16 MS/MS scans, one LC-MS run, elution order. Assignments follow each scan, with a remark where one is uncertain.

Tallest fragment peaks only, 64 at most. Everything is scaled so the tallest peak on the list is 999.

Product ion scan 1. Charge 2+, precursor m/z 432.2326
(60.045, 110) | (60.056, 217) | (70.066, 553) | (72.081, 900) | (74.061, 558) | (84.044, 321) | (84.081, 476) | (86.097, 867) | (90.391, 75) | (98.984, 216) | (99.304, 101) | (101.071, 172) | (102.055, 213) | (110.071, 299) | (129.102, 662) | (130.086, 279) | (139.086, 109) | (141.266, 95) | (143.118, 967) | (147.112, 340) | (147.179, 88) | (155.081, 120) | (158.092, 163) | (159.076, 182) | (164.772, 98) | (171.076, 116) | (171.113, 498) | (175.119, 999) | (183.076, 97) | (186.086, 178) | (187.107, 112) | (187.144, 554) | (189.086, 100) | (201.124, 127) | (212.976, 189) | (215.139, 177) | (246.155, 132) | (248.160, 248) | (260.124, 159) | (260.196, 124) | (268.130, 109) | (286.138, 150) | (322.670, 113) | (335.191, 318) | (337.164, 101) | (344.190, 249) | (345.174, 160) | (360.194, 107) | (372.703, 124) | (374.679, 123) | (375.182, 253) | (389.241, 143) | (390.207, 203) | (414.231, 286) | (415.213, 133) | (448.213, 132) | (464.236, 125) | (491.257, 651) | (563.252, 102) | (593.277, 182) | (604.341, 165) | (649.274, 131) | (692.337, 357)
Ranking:
* TGTLTTNR - moderate, 65%
* something unlisted - very low, 35%
Peak assignments:
74.061 a1
86.097 imm L/I
158.092 y1-NH3
159.076 b2
175.119 y1
260.124 b3
344.190 y6-H2O++
372.703 y7-H2O++
390.207 y3
491.257 y4
604.341 y5

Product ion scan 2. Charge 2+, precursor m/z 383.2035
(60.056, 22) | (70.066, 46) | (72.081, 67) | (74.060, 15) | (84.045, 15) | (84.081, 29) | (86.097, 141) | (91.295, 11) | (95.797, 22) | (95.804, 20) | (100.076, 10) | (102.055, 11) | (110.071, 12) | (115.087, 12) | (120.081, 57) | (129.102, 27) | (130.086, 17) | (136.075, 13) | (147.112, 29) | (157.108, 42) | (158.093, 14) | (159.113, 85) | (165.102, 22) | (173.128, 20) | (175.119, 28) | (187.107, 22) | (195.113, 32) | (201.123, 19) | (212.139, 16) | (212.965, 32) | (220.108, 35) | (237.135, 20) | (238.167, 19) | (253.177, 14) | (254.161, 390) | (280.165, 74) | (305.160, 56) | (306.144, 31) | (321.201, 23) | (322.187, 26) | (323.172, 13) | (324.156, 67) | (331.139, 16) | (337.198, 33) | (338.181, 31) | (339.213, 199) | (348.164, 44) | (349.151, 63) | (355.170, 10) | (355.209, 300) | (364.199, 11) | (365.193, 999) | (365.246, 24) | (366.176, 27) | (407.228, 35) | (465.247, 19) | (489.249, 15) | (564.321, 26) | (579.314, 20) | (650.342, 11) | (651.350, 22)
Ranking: unidentified

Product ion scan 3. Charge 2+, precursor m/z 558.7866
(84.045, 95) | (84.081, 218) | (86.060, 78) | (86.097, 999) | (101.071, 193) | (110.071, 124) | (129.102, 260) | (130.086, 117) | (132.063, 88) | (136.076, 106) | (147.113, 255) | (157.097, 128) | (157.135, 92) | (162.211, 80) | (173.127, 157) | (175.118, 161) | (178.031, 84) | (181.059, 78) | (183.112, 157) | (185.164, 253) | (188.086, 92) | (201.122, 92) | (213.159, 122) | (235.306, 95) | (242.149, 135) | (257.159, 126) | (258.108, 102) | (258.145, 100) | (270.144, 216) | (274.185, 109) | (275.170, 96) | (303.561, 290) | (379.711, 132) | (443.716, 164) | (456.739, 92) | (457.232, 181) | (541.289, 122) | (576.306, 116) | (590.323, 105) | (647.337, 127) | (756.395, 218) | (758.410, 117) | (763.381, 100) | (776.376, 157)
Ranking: not identified

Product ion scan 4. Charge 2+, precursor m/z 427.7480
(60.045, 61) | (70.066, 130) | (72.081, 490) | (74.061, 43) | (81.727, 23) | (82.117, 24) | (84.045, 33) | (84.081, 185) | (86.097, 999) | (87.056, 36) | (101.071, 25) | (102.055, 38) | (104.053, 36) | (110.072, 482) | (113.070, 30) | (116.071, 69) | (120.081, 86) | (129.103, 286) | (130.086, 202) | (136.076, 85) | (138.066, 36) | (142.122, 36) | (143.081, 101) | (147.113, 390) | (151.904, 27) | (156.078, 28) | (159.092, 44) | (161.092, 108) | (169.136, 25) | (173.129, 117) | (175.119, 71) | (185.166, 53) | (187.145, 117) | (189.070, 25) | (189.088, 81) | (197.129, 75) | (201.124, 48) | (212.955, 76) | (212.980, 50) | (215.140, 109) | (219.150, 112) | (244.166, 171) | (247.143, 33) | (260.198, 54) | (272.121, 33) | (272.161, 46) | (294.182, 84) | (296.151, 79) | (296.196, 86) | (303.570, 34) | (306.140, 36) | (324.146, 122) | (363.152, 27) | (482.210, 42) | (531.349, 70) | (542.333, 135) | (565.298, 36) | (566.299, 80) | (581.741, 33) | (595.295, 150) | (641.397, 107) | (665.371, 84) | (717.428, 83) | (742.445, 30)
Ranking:
* HWTGLIK - moderate, 65%
* something unlisted - very low, 35%
Peak assignments:
74.061 imm T
84.081 imm K-NH3
86.097 imm L/I
110.072 imm H
129.103 y1-H2O
130.086 y1-NH3
147.113 y1
159.092 imm W
260.198 y2
272.161 int TGL
296.151 a2
306.140 b2-H2O
324.146 b2
482.210 b4
531.349 y5
595.295 b5
717.428 y6

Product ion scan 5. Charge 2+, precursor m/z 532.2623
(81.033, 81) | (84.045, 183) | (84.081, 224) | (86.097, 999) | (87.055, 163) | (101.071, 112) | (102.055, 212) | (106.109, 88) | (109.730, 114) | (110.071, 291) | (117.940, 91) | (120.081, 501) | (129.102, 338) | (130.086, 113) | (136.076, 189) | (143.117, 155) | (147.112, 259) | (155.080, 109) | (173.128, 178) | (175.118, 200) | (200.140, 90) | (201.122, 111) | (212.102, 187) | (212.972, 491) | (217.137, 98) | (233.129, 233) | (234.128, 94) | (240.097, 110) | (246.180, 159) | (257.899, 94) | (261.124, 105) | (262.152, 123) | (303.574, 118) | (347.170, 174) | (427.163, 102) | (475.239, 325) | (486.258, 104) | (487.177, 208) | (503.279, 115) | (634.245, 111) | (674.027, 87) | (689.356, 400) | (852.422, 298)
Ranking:
* GGPYWQEVK - high, 95%
Peak assignments:
84.045 imm E-H2O
84.081 imm K-NH3
87.055 a2
101.071 imm Q
102.055 imm E
129.102 y1-H2O
130.086 y1-NH3
136.076 imm Y
147.112 y1
212.102 b3
246.180 y2
475.239 y7++
486.258 y4-NH3
503.279 y4
689.356 y5
852.422 y6

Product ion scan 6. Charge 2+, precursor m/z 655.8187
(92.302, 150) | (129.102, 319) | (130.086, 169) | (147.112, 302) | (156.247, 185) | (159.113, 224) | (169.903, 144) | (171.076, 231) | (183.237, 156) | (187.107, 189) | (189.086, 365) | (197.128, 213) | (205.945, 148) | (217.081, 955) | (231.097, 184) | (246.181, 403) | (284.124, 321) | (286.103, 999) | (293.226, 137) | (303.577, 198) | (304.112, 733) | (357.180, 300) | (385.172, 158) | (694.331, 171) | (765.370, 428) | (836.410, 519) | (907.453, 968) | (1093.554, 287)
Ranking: unknown

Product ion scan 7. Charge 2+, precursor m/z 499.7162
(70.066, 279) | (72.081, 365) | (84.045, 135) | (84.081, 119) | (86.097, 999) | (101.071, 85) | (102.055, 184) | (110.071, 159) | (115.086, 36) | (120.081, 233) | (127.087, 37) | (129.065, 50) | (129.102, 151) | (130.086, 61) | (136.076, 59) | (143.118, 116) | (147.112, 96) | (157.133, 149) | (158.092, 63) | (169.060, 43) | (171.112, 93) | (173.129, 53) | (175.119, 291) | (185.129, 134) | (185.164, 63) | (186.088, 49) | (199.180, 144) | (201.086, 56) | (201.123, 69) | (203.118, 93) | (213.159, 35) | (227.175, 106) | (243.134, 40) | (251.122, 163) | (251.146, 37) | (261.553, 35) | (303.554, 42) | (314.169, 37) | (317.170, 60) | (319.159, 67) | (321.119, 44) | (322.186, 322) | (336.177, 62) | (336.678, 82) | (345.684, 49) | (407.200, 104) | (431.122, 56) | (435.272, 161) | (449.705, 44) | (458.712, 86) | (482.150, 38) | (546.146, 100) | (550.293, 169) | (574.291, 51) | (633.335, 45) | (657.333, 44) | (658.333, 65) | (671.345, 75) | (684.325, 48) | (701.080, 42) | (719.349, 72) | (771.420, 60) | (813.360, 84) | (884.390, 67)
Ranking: unidentified

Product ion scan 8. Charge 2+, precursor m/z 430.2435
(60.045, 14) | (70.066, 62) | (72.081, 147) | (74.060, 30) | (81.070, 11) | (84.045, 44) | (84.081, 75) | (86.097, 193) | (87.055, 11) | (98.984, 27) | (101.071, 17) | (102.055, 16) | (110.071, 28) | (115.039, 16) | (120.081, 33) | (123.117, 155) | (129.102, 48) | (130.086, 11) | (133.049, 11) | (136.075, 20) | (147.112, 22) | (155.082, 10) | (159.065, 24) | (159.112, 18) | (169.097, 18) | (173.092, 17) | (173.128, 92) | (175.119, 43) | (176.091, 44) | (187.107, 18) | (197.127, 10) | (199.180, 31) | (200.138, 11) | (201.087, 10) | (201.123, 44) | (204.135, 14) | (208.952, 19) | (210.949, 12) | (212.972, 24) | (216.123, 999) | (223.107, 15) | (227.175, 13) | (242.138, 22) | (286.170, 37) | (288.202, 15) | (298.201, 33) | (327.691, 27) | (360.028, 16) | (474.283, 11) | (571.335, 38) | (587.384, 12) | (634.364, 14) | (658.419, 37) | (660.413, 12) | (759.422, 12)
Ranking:
* VSTPWLR via the M+1 peak - moderate, 80%
* something unlisted - very low, 20%
Peak assignments:
60.045 imm S
70.066 imm P
72.081 imm V
74.060 imm T
86.097 imm L/I
159.112 a2
169.097 b2-H2O
175.119 y1
187.107 b2
286.170 y4++
288.202 y2
327.691 y5-H2O++
474.283 y3
571.335 y4
759.422 y6

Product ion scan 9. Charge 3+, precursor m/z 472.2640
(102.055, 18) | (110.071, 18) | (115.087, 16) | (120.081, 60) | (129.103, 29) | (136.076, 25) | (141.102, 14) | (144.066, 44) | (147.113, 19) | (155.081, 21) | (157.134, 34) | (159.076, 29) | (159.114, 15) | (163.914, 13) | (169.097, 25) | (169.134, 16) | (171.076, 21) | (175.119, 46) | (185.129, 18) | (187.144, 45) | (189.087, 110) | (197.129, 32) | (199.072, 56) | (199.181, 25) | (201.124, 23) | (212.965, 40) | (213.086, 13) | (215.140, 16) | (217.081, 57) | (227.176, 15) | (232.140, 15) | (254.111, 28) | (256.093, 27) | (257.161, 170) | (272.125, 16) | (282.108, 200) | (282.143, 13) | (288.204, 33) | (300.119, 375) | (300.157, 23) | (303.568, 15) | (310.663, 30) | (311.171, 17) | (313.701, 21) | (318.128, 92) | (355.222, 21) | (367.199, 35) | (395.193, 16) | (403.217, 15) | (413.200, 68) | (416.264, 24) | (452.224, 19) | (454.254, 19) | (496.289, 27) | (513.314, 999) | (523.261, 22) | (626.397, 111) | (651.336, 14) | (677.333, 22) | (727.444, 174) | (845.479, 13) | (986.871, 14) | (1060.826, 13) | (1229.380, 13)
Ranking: unassigned
Some peaks fit a peptide that may have been co-isolated: DTTLPALGR, charge 2, m/z 472.27; its peaks: y1 175.119, b2 217.081, y2 232.140, b3 318.128, y4 416.264, y5 513.314, y6 626.397, y7 727.444

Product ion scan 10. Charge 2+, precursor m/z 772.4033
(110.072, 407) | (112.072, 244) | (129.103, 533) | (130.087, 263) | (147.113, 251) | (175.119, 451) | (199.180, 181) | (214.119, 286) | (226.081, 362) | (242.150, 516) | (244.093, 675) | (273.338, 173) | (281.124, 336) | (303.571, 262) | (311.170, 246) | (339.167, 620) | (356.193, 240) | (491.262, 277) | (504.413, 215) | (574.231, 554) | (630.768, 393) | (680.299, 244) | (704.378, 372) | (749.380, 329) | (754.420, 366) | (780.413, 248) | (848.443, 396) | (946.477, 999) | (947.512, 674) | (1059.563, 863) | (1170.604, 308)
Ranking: no reliable match

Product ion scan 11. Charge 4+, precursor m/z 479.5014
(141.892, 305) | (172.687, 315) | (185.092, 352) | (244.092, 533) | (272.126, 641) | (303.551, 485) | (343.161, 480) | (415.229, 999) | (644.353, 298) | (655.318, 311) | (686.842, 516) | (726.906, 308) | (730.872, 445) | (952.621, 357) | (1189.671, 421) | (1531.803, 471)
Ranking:
* VGDAIPSVEVFEKEPGNK - low, 60%
* something unlisted - low, 40%
Peak assignments:
244.092 int GDA
272.126 b3
343.161 b4
415.229 y4

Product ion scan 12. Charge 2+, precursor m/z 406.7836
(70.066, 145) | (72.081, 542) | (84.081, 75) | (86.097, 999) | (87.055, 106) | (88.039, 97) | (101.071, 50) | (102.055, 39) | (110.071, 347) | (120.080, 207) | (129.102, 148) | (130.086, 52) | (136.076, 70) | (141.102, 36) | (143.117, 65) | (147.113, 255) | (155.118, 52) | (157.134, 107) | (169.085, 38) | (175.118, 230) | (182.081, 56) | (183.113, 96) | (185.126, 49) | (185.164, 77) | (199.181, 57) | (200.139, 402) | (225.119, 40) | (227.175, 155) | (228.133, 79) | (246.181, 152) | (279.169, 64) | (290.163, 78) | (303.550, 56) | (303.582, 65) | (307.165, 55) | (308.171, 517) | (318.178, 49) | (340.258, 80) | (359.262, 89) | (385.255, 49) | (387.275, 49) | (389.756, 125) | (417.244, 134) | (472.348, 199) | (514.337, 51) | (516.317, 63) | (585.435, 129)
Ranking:
* NLILLVK - high, 85%
* something unlisted - very low, 15%
Peak assignments:
72.081 imm V
84.081 imm K-NH3
86.097 imm L/I
87.055 a1
129.102 y1-H2O
130.086 y1-NH3
147.113 y1
199.181 int LI-CO
200.139 a2
227.175 int LI
228.133 b2
246.181 y2
340.258 int LIL
359.262 y3
472.348 y4
585.435 y5

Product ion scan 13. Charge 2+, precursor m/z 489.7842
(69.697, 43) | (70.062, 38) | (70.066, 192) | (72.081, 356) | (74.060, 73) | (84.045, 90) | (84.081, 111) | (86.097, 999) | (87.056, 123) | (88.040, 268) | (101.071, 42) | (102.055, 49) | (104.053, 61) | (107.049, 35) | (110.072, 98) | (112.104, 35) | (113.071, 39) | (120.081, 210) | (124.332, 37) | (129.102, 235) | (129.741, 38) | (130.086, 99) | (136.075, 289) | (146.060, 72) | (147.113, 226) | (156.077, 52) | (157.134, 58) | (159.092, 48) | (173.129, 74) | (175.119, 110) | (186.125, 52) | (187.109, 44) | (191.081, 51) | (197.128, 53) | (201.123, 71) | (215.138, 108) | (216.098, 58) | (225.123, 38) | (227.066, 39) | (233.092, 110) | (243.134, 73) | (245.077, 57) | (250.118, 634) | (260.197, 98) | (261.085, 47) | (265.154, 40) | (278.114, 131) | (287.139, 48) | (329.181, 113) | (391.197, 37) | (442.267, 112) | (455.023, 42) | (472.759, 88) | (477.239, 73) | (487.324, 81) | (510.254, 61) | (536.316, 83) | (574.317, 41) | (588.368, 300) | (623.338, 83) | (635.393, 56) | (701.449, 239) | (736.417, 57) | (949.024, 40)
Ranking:
* NYLTNLLK - moderate, 75%
* something unlisted - very low, 25%
Peak assignments:
74.060 imm T
84.081 imm K-NH3
86.097 imm L/I
87.056 a1
129.102 y1-H2O
130.086 y1-NH3
136.075 imm Y
147.113 y1
197.128 int LT-H2O
215.138 int LT
216.098 int TN
250.118 a2
260.197 y2
261.085 b2-NH3
278.114 b2
329.181 int LTN
391.197 b3
442.267 int LTNL
487.324 y4
588.368 y5
701.449 y6

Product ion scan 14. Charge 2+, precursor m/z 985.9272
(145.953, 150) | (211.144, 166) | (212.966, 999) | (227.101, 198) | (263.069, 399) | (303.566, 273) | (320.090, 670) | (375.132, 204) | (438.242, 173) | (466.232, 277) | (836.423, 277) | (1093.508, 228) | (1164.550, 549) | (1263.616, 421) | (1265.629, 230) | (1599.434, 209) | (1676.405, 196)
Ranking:
* DM[+15.9949]GMQEVAEQLQETMSK - high, 90%
Peak assignments:
263.069 b2
320.090 b3
466.232 y4
836.423 y7
1093.508 y9
1164.550 y10
1263.616 y11

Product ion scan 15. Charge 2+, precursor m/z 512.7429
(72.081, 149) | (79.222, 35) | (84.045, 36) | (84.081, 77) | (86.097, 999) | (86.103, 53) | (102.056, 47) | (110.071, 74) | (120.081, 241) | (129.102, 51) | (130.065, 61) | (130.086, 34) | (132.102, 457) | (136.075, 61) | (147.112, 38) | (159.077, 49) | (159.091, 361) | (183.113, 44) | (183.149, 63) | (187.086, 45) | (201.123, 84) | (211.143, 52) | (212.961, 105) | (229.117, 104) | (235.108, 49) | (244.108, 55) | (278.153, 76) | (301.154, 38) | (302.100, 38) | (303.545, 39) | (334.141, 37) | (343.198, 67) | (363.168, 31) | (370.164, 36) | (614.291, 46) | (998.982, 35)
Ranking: none found

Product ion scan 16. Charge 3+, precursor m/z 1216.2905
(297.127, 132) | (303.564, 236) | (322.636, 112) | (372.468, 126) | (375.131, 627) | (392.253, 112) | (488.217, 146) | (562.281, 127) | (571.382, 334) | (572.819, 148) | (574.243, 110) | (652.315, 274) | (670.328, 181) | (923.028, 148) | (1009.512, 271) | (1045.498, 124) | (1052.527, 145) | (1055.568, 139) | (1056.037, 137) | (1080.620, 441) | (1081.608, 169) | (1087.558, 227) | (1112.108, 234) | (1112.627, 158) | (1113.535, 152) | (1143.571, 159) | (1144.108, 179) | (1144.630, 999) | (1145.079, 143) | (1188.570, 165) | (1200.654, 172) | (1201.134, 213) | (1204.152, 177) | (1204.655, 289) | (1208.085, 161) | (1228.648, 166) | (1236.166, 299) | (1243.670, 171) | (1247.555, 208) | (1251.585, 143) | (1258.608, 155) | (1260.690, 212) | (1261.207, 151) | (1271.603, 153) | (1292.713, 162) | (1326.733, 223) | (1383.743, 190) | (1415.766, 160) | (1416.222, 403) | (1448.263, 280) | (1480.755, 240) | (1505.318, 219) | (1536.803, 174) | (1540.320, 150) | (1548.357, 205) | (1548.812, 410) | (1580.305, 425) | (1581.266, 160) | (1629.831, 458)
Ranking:
* MDQLSLEDMLAILRPSLTNM[+15.9949]DVPTEVM[+15.9949]PTIIK - high, 90%
Peak assignments:
375.131 b3
488.217 b4
571.382 y5
572.819 y10++
670.328 b6-H2O
1009.512 y18++
1055.568 y19-CH4SO++
1087.558 y19++
1112.108 y20-CH4SO++
1144.108 y20++
1144.630 y10
1145.079 b20++
1200.654 y21++
1236.166 y22++
1247.555 b11
1292.713 y23++
1536.803 y27++
1580.305 y28++
1629.831 b14

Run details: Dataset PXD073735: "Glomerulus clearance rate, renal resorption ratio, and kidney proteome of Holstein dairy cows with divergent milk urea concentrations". The sample is from Bos taurus. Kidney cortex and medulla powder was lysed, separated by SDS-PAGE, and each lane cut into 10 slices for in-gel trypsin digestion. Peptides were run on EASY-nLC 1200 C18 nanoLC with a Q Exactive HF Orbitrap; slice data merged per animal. Experimental condition: strain: German Holstein; material: kidney cortex and medulla; medium: total mixed ration, 15% crude protein. Cleaved with trypsin. The mass spectrometer used for acquisition was Q Exactive HF.